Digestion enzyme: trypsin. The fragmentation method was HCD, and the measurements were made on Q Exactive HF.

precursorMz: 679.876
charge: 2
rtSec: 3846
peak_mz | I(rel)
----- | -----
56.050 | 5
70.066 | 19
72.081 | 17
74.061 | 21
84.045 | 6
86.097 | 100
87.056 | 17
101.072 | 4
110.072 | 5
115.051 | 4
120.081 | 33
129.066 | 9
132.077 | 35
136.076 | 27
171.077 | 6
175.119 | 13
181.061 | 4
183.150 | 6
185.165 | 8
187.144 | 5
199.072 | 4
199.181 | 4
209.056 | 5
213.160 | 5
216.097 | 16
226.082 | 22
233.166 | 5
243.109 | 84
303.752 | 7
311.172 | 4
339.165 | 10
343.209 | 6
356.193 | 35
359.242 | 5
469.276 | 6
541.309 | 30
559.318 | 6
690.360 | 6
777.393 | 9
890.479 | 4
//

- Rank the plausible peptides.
  NQILLSMAEALR, probability 0.99

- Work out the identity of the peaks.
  {"84.05": "Imm-E-H2O", "86.10": "Imm-L/I", "87.06": "a(1)", "101.07": "Imm-Q", "175.12": "y(1)", "226.08": "b(2)-NH3", "243.11": "b(2)", "339.17": "b(3)-NH3", "356.19": "b(3)", "359.24": "y(3)", "469.28": "b(4)", "541.31": "y(5)-H2O", "559.32": "y(5)", "690.36": "y(6)", "777.39": "y(7)", "890.48": "y(8)"}

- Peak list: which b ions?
  b2, b3 and b4.

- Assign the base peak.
  At m/z 86.097: Imm-L/I, corresponding to the immonium ion of leucine or isoleucine.